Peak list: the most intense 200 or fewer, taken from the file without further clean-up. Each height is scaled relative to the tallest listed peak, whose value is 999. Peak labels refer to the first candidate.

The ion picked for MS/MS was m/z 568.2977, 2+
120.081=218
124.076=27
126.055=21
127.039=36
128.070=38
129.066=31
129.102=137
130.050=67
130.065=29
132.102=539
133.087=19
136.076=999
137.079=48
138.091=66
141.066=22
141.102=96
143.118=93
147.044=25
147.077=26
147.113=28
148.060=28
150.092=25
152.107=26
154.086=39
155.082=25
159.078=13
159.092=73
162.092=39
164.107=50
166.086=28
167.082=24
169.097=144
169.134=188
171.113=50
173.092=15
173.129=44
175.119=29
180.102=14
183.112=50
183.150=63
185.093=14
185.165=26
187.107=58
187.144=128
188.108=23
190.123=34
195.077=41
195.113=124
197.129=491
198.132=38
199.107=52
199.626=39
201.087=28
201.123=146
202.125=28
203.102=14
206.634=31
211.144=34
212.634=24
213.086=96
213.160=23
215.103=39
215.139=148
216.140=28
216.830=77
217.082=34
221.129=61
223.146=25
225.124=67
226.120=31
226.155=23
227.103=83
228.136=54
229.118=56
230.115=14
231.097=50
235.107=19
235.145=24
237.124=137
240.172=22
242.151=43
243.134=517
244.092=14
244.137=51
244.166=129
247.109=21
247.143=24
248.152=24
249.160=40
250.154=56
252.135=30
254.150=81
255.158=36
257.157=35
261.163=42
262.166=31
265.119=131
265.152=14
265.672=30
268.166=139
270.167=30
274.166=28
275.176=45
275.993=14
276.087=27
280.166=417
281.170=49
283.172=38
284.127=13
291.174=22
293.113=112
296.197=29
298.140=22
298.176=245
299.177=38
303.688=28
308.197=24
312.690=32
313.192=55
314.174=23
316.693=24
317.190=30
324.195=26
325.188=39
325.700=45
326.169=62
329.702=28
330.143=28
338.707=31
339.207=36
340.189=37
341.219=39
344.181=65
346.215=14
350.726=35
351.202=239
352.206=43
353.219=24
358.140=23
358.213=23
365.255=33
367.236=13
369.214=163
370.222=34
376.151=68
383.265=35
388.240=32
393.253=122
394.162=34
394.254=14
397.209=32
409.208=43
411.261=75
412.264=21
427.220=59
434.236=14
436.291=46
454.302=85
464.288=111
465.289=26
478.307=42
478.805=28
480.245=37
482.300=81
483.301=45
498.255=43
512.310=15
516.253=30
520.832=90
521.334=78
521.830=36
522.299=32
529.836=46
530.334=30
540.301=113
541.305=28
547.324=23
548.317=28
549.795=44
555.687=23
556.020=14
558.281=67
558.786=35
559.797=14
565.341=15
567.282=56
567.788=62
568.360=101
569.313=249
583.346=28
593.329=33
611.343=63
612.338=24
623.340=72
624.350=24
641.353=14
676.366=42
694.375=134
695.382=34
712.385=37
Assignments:
132.102,y1 +L
169.097,b2 +AP
268.166,b3 +V
369.214,b4 +T
482.300,b5 +I
611.343,b6 +E
712.385,b7 +T
243.134,y2-H2O
250.154,b3-H2O
351.202,b4-H2O
464.288,b5-H2O
593.329,b6-H2O
694.375,b7-H2O
141.102,a2
240.172,a3
341.219,a4
454.302,a5
583.346,a6
280.166,PVT-H2O internal
298.176,PVT internal
326.169,TIE-H2O internal
344.181,TIE internal
376.151,ETY-H2O internal
394.162,ETY internal
411.261,PVTI internal
540.301,PVTIE internal
641.353,PVTIET internal
136.076,imm. Y
137.079,imm. Y isotope
244.137,y2-H2O isotope
281.170,PVT-H2O internal isotope
299.177,PVT internal isotope
352.206,b4-H2O isotope
412.264,PVTI internal isotope
465.289,b5-H2O isotope
483.301,b5 isotope
541.305,PVTIE internal isotope
695.382,b7-H2O isotope
Proposed peptides: {"APVTIETYEL": "99%"}
Formula: C52H82N10O18; Mass error: -0.0 ppm; Share of listed intensity explained: 39%; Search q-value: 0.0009; Cleavage: one end was not made by the enzyme

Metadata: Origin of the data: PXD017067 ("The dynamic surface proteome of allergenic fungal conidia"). The study profiles surface-exposed and secreted proteins of allergenic fungal conidia by trypsin shaving, comparing the Aspergillus fumigatus surface proteome across growth temperatures and germination stages, and extends the comparison to Alternaria alternata, Penicillium rubens and Cladosporium herbarum. Sample conditions: organism: Alternaria alternata; material: resting conidia. The digesting enzyme was trypsin. Which instrument? Q Exactive.